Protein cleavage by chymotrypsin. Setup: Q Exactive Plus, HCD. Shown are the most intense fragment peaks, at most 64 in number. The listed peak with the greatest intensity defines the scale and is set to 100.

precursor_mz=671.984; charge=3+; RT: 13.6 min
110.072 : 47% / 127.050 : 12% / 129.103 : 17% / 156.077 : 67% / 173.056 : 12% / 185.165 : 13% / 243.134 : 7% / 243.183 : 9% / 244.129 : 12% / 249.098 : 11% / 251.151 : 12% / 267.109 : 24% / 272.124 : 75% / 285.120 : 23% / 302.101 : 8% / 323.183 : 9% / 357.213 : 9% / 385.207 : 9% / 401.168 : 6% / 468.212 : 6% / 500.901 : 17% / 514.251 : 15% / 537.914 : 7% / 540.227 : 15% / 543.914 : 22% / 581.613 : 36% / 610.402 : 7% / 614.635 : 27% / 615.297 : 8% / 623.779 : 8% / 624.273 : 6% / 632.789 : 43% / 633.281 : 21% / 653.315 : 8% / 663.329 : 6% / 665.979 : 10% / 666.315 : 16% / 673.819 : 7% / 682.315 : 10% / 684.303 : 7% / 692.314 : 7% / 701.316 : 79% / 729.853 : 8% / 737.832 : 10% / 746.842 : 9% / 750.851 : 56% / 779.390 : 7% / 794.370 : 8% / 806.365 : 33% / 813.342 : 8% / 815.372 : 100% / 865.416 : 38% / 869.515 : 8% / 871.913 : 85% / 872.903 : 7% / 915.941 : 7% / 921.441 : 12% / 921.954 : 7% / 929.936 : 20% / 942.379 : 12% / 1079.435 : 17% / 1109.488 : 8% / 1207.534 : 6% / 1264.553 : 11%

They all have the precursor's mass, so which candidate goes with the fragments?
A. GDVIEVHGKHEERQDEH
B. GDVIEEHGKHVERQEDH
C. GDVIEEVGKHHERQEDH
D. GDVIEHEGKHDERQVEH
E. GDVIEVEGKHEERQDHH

Final answer: A, GDVIEVHGKHEERQDEH. Matched fragment ions of the b and y series: 19 for A, 12 for B, 12 for C, 13 for D and 12 for E.

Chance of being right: 99%
Interpreted peaks:
mz,ion
156.08,y1
285.12,y2
684.30,y5
813.34,y6
540.23,y8++
1207.53,y9
1264.55,y10
632.79,y10++
701.32,y11++
750.85,y12++
815.37,y13++
871.91,y14++
581.61,y14+++
921.44,y15++
614.64,y15+++
173.06,b2
272.12,b3
385.21,b4
514.25,b5
865.42,b15++
929.94,b16++
267.11,y2-H2O
623.78,y10-H2O++
624.27,y10-NH3++
692.31,y11-H2O++
806.37,y13-H2O++
244.13,a3
357.21,a4
665.98,prec-H2O+++
666.32,prec-NH3+++
243.13,IE internal
323.18,HGK internal
110.07,imm H